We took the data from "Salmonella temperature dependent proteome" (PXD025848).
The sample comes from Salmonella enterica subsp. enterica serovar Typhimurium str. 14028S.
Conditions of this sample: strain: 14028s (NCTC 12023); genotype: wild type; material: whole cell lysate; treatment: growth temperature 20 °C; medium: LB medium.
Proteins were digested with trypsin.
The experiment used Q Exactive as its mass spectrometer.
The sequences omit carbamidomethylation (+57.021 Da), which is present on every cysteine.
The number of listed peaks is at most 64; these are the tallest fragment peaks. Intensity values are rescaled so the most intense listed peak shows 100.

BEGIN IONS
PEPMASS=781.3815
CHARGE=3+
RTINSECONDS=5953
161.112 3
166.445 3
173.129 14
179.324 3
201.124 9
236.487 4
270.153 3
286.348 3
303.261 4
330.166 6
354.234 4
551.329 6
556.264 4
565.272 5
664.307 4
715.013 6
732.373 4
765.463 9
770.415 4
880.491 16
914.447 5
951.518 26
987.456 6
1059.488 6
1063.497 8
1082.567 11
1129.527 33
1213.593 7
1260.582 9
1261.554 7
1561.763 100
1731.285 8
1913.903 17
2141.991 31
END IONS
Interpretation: TVEVSHGNYAAMMADTITRFK
Probability correct: 0.99
Molecular formula: C101H160N28O32S2 | Share of listed intensity explained: 54% | Neutral mass: 2341.123 Da
Fragment ions: 173.129 a2, 201.124 b2, 330.166 b3, 551.329 y4, 556.264 b11-H2O 2+, 565.272 b11 2+, 765.463 y6, 880.491 y7, 951.518 y8, 987.456 b9, 1082.567 y9, 1129.527 b11, 1213.593 y10, 1260.582 b12, 1913.903 y17, 2141.991 y19